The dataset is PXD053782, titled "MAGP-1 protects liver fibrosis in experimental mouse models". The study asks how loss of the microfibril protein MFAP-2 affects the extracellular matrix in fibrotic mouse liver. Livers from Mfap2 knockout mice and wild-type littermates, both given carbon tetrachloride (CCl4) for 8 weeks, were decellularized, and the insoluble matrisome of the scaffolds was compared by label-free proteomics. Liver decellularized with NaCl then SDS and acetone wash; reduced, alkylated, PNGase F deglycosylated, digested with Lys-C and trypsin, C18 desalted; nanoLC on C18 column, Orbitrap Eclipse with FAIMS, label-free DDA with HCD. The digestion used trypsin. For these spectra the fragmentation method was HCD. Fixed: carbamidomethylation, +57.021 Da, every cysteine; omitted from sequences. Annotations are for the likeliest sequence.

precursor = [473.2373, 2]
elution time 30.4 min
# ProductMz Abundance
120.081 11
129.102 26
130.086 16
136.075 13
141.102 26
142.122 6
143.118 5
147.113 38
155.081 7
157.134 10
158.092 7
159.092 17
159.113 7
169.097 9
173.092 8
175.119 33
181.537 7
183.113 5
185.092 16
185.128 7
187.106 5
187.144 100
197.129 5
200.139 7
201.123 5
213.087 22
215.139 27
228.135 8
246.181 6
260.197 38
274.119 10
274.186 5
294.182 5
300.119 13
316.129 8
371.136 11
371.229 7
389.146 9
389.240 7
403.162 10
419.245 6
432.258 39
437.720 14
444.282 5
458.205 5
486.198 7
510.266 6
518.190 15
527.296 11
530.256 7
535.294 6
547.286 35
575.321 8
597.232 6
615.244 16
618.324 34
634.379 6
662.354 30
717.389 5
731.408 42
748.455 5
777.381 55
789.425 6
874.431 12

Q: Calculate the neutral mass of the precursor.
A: 944.460 Da, calculated as (m/z − 1.00728) × 2.

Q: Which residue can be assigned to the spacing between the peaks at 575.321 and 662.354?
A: Here the gap is 87.033, a match for serine (S) with its residue mass of 87.032.

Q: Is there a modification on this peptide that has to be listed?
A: No, there is none to report.

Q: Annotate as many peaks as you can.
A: y6 = 777.381 | y2 = 260.197 | y1 = 147.113 | y5 = 662.354 | y1-H2O = 129.102 | a2 = 141.102 | imm W = 159.092 | y1-NH3 = 130.086 | internal PDSWE = 615.244 | internal DSWE = 518.190 | y7++ = 437.720 | internal PDS = 300.119 | y7 = 874.431 | internal DSW-H2O = 371.136 | internal SWE = 403.162 | b2 = 169.097 | internal DSW = 389.146 | y4 = 575.321 | y3-H2O = 371.229 | internal PDSW = 486.198 | y3 = 389.240

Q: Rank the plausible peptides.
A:
- APDSWEIK (prob. 0.99)

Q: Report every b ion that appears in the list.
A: b2.